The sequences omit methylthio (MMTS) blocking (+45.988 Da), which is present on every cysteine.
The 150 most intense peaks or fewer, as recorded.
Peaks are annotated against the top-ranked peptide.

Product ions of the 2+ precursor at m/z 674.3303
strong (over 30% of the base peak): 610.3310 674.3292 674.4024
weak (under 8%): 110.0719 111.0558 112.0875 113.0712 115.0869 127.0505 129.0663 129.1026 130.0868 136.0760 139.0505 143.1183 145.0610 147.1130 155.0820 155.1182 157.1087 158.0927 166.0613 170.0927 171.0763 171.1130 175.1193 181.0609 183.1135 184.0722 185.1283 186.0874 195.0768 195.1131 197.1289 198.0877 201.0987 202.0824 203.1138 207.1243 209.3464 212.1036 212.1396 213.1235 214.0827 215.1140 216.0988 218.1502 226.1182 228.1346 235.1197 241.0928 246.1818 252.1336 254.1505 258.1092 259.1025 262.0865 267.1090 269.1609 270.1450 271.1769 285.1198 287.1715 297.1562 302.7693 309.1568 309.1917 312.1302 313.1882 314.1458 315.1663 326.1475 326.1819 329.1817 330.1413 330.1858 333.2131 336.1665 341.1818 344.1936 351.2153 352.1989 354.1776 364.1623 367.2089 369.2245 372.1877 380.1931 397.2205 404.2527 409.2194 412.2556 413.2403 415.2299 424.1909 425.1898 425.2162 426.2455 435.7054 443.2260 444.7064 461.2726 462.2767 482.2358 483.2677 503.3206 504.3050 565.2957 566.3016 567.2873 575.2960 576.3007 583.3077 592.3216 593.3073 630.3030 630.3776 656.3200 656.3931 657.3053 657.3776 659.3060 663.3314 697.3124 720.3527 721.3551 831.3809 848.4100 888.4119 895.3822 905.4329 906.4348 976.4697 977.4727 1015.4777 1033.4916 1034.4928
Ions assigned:
147.1130: y1+ +K
246.1818: y2+ +V
333.2131: y3+ +S
404.2527: y4+ +A
461.2726: y5+ +G
576.3007: y6+ +N[Deamidated]
663.3314: y7+ +S
720.3527: y8+ +G
848.4100: y9+ +Q
905.4329: y10+ +G
976.4697: y11+ +A
1033.4916: y12+ +G
145.0610: b2+ +GS
202.0824: b3+ +G
315.1663: b4+ +L
372.1877: b5+ +G
443.2260: b6+ +A
129.1026: y1-H2O+
130.0868: y1-NH3+
831.3809: y9-NH3+
888.4119: y10-NH3+
444.7064: y10-NH3++
1015.4777: y12-H2O+
127.0505: b2-H2O+
184.0722: b3-H2O+
297.1562: b4-H2O+
354.1776: b5-H2O+
425.2162: b6-H2O+
482.2358: b7-H2O+
287.1715: a4+
344.1936: a5+
415.2299: a6+
674.3292: precursor++
186.0874: internal GAG
198.0877: internal GAS-H2O
216.0988: internal GAS
228.1346: internal GLG
314.1458: internal GAGQ
330.1413: internal GQGS
462.2767: y5+ isotope
721.3551: y8+ isotope
906.4348: y10+ isotope
977.4727: y11+ isotope
1034.4928: y12+ isotope
Call: GSGLGAGQGSN[Deamidated]GASVK
Assignment confidence: 0.99
Matched intensity: 42%
Backbone bonds with an ion: 14 of 15
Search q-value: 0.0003
Protein's organism: Homo sapiens
Neutral mass: 1346.646 Da

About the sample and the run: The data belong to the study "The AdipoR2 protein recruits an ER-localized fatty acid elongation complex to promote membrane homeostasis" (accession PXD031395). Species in the dataset: Caenorhabditis elegans and Homo sapiens. The peptides result from digestion with trypsin. Spectra were acquired by HCD fragmentation.